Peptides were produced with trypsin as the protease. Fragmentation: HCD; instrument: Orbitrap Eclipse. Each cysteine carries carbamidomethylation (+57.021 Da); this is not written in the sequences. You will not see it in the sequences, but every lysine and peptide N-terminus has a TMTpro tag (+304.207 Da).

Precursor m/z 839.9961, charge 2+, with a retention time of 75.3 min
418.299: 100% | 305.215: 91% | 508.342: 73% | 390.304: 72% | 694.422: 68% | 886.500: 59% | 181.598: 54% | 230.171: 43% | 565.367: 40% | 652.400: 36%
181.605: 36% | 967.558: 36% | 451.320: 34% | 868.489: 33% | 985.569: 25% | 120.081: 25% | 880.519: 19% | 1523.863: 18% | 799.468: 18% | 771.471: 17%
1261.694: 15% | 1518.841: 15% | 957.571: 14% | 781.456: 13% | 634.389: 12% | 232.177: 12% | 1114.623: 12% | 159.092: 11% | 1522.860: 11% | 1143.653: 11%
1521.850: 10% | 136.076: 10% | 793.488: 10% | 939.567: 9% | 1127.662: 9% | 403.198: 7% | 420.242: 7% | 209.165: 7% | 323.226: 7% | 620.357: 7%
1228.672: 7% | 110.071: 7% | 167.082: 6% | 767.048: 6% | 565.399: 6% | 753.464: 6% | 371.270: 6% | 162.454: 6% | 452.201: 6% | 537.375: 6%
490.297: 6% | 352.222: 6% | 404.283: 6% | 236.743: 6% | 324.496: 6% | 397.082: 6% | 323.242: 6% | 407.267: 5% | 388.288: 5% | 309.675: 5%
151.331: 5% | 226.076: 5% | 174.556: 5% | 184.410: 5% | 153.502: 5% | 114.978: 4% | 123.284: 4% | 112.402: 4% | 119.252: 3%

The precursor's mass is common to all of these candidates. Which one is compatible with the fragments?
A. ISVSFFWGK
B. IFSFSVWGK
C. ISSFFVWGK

Best fit: B

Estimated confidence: high, 99%
Assigned peaks:
immonium F: 120.081
immonium W: 159.092
whole tag: 305.215
a1: 390.304
b1: 418.299
y1: 451.320
y2: 508.342
a2: 537.375
b2: 565.367
b3-H2O: 634.389
b3: 652.400
y3: 694.422
a4: 771.471
b4-H2O: 781.456
y4: 793.488
b4: 799.468
b5-H2O: 868.489
y5: 880.519
b5: 886.500
a6: 957.571
b6-H2O: 967.558
b6: 985.569
y7: 1114.623
b8: 1228.672
y8: 1261.694